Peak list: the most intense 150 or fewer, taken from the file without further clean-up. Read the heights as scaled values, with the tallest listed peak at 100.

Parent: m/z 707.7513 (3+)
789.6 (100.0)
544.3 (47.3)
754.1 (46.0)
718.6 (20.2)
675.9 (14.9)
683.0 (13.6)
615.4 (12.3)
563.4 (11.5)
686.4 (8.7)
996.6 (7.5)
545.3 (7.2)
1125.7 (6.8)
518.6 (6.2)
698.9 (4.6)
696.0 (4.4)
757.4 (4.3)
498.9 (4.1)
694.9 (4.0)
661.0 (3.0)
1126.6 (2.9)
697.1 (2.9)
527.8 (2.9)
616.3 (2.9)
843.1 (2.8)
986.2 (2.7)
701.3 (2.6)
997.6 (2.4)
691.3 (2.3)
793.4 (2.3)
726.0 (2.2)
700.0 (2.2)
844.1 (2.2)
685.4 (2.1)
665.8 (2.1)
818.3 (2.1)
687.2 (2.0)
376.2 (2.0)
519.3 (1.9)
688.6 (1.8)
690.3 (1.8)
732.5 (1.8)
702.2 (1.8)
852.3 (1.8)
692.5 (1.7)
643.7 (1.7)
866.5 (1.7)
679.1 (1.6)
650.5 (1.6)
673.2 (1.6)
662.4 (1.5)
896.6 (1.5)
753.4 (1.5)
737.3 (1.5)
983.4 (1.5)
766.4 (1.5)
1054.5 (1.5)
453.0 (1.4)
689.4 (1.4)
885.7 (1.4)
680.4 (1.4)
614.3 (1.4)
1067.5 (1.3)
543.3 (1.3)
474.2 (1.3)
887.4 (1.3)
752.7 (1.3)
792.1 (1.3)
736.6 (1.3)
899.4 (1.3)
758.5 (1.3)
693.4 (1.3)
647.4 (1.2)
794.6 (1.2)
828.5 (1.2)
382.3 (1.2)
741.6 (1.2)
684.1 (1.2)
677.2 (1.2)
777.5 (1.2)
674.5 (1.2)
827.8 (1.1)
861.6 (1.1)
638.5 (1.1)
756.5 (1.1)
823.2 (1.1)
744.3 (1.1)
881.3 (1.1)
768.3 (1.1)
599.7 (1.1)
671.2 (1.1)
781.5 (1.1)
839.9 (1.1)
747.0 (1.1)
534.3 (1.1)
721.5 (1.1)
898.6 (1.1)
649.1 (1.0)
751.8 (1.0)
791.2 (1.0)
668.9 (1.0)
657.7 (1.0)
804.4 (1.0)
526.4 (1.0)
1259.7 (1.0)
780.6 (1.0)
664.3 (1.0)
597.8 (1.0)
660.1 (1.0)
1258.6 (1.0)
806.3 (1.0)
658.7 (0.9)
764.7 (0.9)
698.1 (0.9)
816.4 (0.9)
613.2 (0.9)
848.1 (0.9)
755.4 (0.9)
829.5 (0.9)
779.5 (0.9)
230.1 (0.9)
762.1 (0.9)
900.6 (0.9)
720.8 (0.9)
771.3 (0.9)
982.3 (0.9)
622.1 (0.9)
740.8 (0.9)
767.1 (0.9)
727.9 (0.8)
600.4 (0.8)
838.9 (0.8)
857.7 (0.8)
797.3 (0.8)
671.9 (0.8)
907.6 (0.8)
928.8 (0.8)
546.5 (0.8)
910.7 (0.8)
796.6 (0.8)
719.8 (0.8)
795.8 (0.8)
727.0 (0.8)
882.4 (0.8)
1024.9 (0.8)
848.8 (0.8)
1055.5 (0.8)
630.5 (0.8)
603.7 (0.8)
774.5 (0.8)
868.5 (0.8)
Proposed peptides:
* [+229.1629]-AAPVAAATTAAPAAAAAPAK[+229.1629]	0.99
Modifications: a TMT 6/10/11-plex tag on the N-terminus and a TMT 6/10/11-plex tag on K20; Elemental formula: C89[13C]8H163N23[15N]2O27; Monoisotopic mass: 2120.2359 Da; Error: -1.8 ppm; Backbone bonds with an ion: 6 of 19; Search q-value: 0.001
Annotation: 498.9 = y9++ | 527.8 = b10++ | 544.3 = y3+ | 545.3 = y3+ 13C | 563.4 = b11++ | 615.4 = y4+ | 616.3 = y4+ 13C | 683.0 = b14++ | 686.4 = y5+ | 687.2 = y5+ 13C | 718.6 = b15++ | 754.1 = b16++ | 757.4 = y6+ | 758.5 = y6+ 13C | 789.6 = b17++ | 996.6 = y9+ | 997.6 = y9+ 13C | 1125.7 = b11+ | 1126.6 = b11+ 13C

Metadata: Source organism: Homo sapiens. The sample was digested using trypsin. Fragmentation by CID; spectra measured on Orbitrap Fusion. Fragment m/z values are accurate only to about 0.5.